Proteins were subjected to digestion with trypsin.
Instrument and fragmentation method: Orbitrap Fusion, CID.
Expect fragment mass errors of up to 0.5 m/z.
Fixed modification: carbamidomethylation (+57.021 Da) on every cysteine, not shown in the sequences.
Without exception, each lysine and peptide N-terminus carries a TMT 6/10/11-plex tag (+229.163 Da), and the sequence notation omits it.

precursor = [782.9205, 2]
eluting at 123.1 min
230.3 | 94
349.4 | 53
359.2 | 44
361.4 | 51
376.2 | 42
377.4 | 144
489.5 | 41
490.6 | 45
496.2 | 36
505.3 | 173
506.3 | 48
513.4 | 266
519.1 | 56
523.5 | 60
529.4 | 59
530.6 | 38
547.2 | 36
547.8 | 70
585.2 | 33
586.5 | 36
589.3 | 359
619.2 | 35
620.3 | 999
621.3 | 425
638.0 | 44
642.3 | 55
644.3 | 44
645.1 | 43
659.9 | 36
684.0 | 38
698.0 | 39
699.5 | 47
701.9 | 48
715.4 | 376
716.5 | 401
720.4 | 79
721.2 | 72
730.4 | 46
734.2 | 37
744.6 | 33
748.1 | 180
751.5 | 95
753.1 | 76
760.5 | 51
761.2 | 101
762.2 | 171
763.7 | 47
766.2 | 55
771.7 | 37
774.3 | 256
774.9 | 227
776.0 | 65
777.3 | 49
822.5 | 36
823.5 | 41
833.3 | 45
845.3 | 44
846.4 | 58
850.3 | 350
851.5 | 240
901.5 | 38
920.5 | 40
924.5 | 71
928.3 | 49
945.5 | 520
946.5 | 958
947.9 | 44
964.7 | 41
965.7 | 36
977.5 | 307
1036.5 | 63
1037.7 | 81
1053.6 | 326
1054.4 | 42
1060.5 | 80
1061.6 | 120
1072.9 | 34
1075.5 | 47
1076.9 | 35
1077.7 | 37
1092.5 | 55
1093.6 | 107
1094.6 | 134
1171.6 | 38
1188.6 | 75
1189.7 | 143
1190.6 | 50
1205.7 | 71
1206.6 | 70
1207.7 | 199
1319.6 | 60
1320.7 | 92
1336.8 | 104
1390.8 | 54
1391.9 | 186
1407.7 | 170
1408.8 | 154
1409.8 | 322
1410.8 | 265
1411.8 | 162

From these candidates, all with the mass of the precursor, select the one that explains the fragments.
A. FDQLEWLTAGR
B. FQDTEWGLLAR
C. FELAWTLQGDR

Choice B (FQDTEWGLLAR).

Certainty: 99%
Interpreted peaks: 620.3: b3 | 945.5: y8 | 621.3: b3 13C | 715.4: y6 | 850.3: b5 | 774.3: precursor-H2O²⁺ | 851.5: b5 13C | 774.9: precursor-NH3²⁺ | 505.3: b2 | 377.4: b1 | 1189.7: b8-NH3 | 1093.6: b7 | 1060.5: y9 | 1206.6: b8 | 1036.5: b6 | 1319.6: b9 | 529.4: y5 | 1390.8: b10 | 1190.6: b8-NH3 13C | 506.3: b2 13C | 1075.5: b7-H2O | 833.3: b5-NH3 | 359.2: y3 | 1171.6: y10-NH3 | 822.5: a5